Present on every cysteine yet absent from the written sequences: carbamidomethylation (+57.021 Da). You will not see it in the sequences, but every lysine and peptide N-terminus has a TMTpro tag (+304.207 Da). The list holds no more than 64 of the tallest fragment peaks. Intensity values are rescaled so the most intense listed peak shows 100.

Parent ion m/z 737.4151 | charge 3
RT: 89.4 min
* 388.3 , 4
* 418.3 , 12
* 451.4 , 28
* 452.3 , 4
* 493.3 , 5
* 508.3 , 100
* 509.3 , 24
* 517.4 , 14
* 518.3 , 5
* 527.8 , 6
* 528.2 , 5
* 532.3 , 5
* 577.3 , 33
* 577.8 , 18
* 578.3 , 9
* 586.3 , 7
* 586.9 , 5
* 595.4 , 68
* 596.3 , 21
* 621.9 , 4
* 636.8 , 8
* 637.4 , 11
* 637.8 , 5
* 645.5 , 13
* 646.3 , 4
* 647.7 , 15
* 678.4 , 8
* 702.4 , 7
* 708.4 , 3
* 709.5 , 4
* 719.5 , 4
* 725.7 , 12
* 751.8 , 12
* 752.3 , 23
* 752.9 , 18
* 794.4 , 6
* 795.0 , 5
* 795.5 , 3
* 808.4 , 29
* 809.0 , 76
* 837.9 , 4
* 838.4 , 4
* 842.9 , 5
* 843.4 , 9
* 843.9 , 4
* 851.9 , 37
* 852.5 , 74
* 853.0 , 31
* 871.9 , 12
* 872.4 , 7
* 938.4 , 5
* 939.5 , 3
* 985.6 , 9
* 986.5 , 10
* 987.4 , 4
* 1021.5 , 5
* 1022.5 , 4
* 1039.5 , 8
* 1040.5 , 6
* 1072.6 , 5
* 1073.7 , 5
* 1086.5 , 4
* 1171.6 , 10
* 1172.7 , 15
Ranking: {"LVQGPWSVTDDLSGK": "99%"}
Monoisotopic mass: 2209.2240 Da
Matched intensity: 57%
Protein match: Maltose/maltodextrin ABC transporter, substrate binding periplasmic protein MalE (KY5_2223, A0A291Q685)
Protein positions: 272-286
Peak assignments:
b1: 418.3
y1: 451.4
y1 isotope: 452.3
y2: 508.3
y2 isotope: 509.3
b2: 517.4
b2 isotope: 518.3
b7-H2O++: 527.8
b8-H2O++ or y3-H2O: 577.3
y3: 595.4
y3 isotope: 596.3
b9++: 637.4
b3: 645.5
b3 isotope: 646.3
b4: 702.4
b11++: 752.3
b12++: 808.4
b13++: 852.5
y6: 938.4
y6 isotope: 939.5
b6: 985.6
y7: 1039.5
y7 isotope: 1040.5
b7: 1072.6
b8: 1171.6

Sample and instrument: This one is from Streptomyces formicae. Experimental condition: material: whole-cell biomass; medium: SFM agar; time: 5 days growth. The proteins underwent trypsin digestion. Spectra were acquired by CID fragmentation; the instrument was Orbitrap Eclipse. Low-resolution MS/MS; allow 0.5 m/z on fragment masses.